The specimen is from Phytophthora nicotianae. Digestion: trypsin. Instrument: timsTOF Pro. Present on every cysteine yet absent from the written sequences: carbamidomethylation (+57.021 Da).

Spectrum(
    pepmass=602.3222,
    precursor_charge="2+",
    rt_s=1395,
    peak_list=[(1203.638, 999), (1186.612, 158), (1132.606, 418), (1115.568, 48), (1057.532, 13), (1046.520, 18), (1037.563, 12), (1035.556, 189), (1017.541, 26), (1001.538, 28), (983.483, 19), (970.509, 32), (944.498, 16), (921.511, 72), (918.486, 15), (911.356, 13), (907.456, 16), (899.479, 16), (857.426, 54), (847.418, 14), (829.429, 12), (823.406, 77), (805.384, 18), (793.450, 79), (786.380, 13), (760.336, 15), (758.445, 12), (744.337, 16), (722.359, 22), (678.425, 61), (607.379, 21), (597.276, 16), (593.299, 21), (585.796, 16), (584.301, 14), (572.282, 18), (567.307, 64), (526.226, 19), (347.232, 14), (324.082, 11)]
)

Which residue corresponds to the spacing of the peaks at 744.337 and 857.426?
The spacing of 113.089 matches leucine or isoleucine (L/I), whose residue mass is 113.084.

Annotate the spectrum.
347.232 [y3], 526.226 [b5], 597.276 [b6], 607.379 [y5], 678.425 [y6], 744.337 [b7], 793.450 [y7], 829.429 [a8], 857.426 [b8], 921.511 [y8], 970.509 [b9], 1017.541 [y9-18], 1035.556 [y9], 1057.532 [b10], 1115.568 [y10-17], 1132.606 [y10], 1203.638 [p]

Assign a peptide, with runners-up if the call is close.
APNQDAFLLSK (prob. 99%)

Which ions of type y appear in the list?
y3, y5, y6, y7, y8, y9 and y10.

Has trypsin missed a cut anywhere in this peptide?
No.

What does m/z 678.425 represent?
The signal at m/z 678.425 corresponds to y6, namely the last 6 residues (AFLLSK), charge 1+.